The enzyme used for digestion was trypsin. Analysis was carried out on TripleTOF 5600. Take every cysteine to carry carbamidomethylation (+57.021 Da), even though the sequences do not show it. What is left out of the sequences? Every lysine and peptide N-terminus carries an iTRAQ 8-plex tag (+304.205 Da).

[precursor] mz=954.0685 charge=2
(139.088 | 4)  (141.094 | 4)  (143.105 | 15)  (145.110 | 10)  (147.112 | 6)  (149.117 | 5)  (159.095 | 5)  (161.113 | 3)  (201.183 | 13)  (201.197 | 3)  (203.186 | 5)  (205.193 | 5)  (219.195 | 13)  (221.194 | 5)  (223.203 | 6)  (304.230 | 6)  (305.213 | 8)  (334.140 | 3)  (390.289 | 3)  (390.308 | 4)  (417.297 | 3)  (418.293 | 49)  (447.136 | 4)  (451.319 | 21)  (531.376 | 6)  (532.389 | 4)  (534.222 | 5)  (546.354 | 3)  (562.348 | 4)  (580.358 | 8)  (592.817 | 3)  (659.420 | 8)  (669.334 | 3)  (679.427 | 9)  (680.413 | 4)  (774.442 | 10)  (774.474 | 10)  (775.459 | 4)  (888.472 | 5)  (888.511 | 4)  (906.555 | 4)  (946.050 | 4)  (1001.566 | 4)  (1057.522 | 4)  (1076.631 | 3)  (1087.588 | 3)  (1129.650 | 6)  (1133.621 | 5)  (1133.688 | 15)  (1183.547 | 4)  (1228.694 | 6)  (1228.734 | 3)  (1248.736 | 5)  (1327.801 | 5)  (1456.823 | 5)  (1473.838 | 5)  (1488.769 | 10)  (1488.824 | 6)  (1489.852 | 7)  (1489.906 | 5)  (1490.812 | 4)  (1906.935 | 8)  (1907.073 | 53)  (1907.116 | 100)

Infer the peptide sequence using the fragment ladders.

The uncharged mass of the precursor at m/z 954.0685 (2+) is 1906.122 Da.

y series from the C-terminal end, starting value H2O + H+ (19.018):
y1 451.319: +432.301 = K(+304.21)
y2 580.358: +129.039 = E
y3 679.427: +99.069 = V
y5 906.555: +227.128 = a gap, perhaps A + R, or L/I + N, or Q + V
y? 1133.688: +227.133 = a gap, perhaps A + R, or L/I + N, or Q + V
y? 1489.852: +356.164 = an unassigned stretch
Between the last y ion and the whole peptide (MH+): 417.28 = L/I with the terminal +304.21

b ions in order from the N-terminus, measured from a proton (1.007):
b1 418.293: +417.286 = L/I with the terminal +304.21
b2 531.376: +113.083 = L/I
b4 774.474: +243.098 = a gap, perhaps D + Q, or E + N, or G + W
b? 888.511: +114.037 = perhaps N, or G + G
b? 1129.650: +241.139 = a gap, perhaps L/I + Q
b? 1228.734: +99.084 = V
b? 1327.801: +99.067 = V
MH+ - H2O - last b ion: 561.32 = an unassigned stretch

Across the two ladders, b 888.511 to the complement of y 906.555: 113.07 = L/I
Across the two ladders, b 1129.650 to the complement of y 906.555: 128.07 = Q

So far the sequence reads LL(243.098 Da)(114.037 Da)LQVVEK, with masses in place of the unread parts. L is written for L/I.

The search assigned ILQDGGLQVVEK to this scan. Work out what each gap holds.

- QD: calculated 243.086, observed 243.098
- GG: calculated 114.043, observed 114.037
Total: 1906.135 Da calculated, 1906.122 Da from the precursor.

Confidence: confident, 99%
Marked peaks: 305.213 is cleaved tag; 390.308 is a1; 418.293 is b1; 451.319 is y1; 531.376 is b2; 562.348 is y2-H2O; 580.358 is y2; 679.427 is y3; 774.474 is b4; 888.511 is b6; 906.555 is y5; 1129.650 is b8; 1133.688 is y8; 1228.734 is b9; 1327.801 is b10; 1456.823 is b11; 1489.852 is y11